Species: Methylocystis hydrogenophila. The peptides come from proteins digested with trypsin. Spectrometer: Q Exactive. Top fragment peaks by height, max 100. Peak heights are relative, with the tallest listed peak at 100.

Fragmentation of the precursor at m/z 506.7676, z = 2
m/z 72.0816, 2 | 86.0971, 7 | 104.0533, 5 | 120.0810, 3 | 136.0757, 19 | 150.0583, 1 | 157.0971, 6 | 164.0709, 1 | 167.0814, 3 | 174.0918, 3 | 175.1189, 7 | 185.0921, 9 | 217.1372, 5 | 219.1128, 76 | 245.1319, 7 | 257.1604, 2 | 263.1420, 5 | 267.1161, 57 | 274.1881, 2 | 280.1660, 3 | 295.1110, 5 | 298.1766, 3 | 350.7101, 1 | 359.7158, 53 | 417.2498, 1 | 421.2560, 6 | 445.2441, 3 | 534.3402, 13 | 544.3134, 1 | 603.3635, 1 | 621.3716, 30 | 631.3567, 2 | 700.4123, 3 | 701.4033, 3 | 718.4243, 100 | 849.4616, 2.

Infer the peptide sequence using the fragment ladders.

At charge 2+, a precursor m/z of 506.7676 gives a neutral mass of 1011.521 Da.

Here is the y series, read from the C-terminus and starting from water plus a proton (19.018):
y1 175.1189: +156.1011 = R
y2 274.1881: +99.0692 = V
y3 421.2560: +147.0679 = F
y4 534.3402: +113.0842 = L/I
y5 621.3716: +87.0314 = S
y6 718.4243: +97.0527 = P
y7 849.4616: +131.0373 = M
From the end of the y ladder to the whole peptide (MH+): 163.07 = Y

The matched peptide reads YMPSLFVR and has a calculated mass of 1011.521 Da. These steps cannot tell L from I.

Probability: 99%
Explained peaks:
  718.4243 y6
  267.1161 a2
  359.7158 y6++
  621.3716 y5
  136.0757 imm. Y
  534.3402 y4
  185.0921 int(PS)
  175.1189 y1
  86.0971 imm. L/I
  421.2560 y3
  157.0971 int(PS-CO)
  295.1110 b2
  104.0533 imm. M
  120.0810 imm. F
  280.1660 int(PSL-H2O)
  701.4033 y6-NH3
  298.1766 int(PSL)
  445.2441 int(PSLF)
  700.4123 y6-H2O
  167.0814 int(PS-H2O)
  257.1604 y2-NH3
  72.0816 imm. V
  274.1881 y2
  849.4616 y7
  603.3635 y5-H2O
  350.7101 y6-H2O++
  544.3134 int(PSLFV)